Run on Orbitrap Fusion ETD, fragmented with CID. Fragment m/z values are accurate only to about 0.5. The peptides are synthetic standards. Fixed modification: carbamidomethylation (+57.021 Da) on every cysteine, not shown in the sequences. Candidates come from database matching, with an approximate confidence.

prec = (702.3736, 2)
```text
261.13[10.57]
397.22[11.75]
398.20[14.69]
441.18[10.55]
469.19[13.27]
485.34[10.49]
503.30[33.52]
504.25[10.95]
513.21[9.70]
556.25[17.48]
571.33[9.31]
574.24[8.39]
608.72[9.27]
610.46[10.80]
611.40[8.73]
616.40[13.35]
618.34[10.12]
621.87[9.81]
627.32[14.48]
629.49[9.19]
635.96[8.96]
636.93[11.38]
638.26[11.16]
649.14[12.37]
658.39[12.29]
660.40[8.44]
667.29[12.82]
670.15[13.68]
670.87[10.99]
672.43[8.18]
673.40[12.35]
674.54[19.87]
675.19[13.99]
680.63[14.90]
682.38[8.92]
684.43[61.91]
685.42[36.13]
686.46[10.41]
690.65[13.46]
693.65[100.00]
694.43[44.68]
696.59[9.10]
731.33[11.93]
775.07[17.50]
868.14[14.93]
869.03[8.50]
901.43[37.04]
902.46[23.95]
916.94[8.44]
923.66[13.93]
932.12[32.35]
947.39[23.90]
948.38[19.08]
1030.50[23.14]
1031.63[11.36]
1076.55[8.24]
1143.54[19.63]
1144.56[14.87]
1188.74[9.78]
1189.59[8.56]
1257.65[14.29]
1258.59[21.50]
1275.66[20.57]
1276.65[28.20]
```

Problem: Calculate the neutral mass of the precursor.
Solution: 1402.733 Da, i.e. (m/z − 1.00728) × 2.

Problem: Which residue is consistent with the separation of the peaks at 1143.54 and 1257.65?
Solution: Observed 114.11, residue mass 114.04, matched to asparagine (N).

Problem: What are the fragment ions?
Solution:
- y2, 261.13
- y4, 503.30
- y4 13C, 504.25
- y5, 618.34
- b11(2+) or y11-18(2+), 629.49
- b6, 673.40
- parent-18(2+), 693.65
- y6, 731.33
- b8, 901.43
- b8 13C, 902.46
- y8, 947.39
- b9, 1030.50
- b9 13C, 1031.63
- b10, 1143.54
- b10 13C, 1144.56
- y10, 1188.74
- y10 13C, 1189.59
- b11, 1257.65
- y11-17, 1258.59
- y11, 1275.66

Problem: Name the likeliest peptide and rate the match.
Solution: KSLQSELDEINK
Confidence in the match: very high

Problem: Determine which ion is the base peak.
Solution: The identity of the m/z 693.65 peak is parent-18(2+): the whole peptide after loss of water.

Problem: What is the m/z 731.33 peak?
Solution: The signal at m/z 731.33 is annotated y6: the last 6 residues (LDEINK), charge 1+.